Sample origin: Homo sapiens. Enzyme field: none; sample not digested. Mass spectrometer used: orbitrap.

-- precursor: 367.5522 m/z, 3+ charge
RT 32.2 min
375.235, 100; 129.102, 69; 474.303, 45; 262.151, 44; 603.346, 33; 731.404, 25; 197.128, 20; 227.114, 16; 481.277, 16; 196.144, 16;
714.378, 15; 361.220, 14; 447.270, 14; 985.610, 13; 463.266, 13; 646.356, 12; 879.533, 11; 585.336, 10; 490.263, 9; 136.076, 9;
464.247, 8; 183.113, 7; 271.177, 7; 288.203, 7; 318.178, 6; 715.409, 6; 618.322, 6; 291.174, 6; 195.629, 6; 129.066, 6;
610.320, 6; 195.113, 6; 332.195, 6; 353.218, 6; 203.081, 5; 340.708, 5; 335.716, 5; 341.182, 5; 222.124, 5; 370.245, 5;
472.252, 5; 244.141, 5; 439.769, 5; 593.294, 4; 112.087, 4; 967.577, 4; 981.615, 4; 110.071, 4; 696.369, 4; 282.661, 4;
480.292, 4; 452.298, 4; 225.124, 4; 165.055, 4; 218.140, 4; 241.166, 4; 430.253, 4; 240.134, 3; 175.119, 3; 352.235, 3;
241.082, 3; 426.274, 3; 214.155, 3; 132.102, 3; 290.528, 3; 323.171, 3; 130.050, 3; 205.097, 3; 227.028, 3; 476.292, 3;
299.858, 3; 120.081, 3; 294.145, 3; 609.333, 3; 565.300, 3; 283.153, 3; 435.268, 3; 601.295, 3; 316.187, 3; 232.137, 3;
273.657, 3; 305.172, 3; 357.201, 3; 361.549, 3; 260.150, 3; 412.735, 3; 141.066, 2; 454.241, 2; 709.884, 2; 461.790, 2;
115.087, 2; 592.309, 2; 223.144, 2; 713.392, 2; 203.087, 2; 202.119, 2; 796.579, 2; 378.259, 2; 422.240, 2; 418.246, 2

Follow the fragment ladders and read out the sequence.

The precursor m/z of 367.5522 at charge 3+ translates to a neutral mass of 1099.635 Da.

y series (read from the C-terminus; start 19.018, water plus a proton):
y1 132.102: +113.084 = L/I
y2 288.203: +156.101 = R
y3 375.235: +87.032 = S
y4 474.303: +99.068 = V
y5 603.346: +129.043 = E
y6 731.404: +128.058 = Q
MH+ minus the last y ion: 369.24 = residues left unassigned

These steps get as far as (369.24 Da)QEVSRL, leaving the gaps open. Mass does not tell L from I, so L stands for either.

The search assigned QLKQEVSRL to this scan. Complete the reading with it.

369.24: QLK, 369.238 by calculation
The peptide's calculated mass is 1099.635 Da.

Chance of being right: 90%
Runners-up: QKLQEVSRI - 5%
Peak labels (top candidate):
| m/z | ion |
|---|---|
| 132.102 | y1 +L |
| 288.203 | y2 +R |
| 375.235 | y3 +S |
| 474.303 | y4 +V |
| 603.346 | y5 +E |
| 731.404 | y6 +Q |
| 430.253 | y7 2+ +K |
| 370.245 | b3 +QLK |
| 271.177 | y2-NH3 |
| 585.336 | y5-H2O |
| 713.392 | y6-H2O |
| 714.378 | y6-NH3 |
| 357.201 | y6-H2O 2+ |
| 225.124 | b2-NH3 |
| 352.235 | b3-H2O |
| 353.218 | b3-NH3 |
| 480.292 | b4-H2O |
| 481.277 | b4-NH3 |
| 609.333 | b5-H2O |
| 610.320 | b5-NH3 |
| 305.172 | b5-H2O 2+ |
| 214.155 | a2 |
| 361.549 | precursor-H2O 3+ |
| 472.252 | int. EVSR |
| 112.087 | immonium R-NH3 |